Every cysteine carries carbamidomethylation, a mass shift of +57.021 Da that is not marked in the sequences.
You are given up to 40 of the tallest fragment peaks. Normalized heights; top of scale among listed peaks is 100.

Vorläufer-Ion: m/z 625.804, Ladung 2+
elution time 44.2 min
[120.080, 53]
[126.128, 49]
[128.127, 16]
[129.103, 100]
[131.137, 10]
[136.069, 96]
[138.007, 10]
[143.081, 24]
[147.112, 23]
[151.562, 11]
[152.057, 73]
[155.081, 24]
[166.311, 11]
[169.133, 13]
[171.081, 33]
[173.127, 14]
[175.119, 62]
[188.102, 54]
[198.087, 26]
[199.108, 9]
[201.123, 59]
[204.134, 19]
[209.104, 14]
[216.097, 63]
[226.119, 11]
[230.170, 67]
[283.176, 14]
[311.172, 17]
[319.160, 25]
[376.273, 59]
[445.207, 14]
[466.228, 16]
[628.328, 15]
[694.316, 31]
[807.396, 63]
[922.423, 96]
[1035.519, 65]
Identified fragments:
ion	m/z
y1	147.112
y2	204.134
y3	319.160
y4	466.228
y6	694.316
y7	807.396
y8	922.423
b2	216.097
y1-H2O	129.103
b2-H2O	198.087
b3-H2O	311.172
a2	188.102
imm F	120.080
Proposed peptides:
#1 NTIDINNFDGK | 0.99
Chemical formula: C53H83N15O20 | Monoisotopic mass: 1249.5939 Da | Explained intensity: 43% | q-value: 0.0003 | Source protein: TATA-binding protein-associated factor 172 (BTAF1, O14981) | Species: Homo sapiens | Neutral mass: 1249.593 Da | Residues the ladder does not order: N1-T2

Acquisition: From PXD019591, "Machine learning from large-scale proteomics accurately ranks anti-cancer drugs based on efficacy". Origin (species): Homo sapiens. Sample details: material: cancer cell line. Proteolytic enzyme: trypsin. For these measurements the instrument was Q Exactive Plus.